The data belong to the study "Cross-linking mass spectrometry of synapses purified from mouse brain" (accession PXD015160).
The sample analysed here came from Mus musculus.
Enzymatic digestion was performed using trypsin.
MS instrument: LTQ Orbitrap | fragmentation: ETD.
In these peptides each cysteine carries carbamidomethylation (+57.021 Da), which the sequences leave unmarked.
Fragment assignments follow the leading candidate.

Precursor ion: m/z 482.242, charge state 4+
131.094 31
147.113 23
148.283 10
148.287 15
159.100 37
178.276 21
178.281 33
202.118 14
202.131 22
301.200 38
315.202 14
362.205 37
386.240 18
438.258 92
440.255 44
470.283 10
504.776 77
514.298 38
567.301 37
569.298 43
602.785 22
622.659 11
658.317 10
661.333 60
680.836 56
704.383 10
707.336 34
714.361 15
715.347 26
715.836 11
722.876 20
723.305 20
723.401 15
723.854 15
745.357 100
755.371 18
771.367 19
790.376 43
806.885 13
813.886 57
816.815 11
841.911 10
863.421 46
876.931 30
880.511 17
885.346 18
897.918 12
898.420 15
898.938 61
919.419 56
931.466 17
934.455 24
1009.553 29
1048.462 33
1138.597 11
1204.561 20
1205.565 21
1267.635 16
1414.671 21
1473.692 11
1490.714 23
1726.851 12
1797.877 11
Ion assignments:
745.357  c12++
438.258  z4
504.776  z8++
898.938  c15++
661.333  c6
813.886  c13++
680.836  c11++
919.419  c8
863.421  c14++
440.255  z7++
569.298  z9++
790.376  c7
301.200  z3
514.298  c5
567.301  z5
362.205  z6++
707.336  z11++
1048.462  c9
131.094  z1
1009.553  z8+H
147.113  y1
602.785  c10++
202.131  z2
1414.671  z11+H
1205.565  c10 13C
1204.561  c10
771.367  z12++
386.240  c4
880.511  z7+H
1267.635  z10+H
723.401  z6
315.202  c3
202.118  c2
806.885  z13++
1726.851  z14+H
1138.597  z9+H
Peptide call: SPLAQM(ox)EEERREHVAK, probability 99%
PTMs: oxidation on M6
Monoisotopic mass: 1924.9425 Da
Explained intensity: 74%
Bonds covered: 14 of 15
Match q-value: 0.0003
From protein: Septin-7 (Septin7, O55131)
Position in protein: 333-348
Species: Mus musculus
Precursor neutral mass: 1924.939 Da
Residues the ladder does not order: S1-P2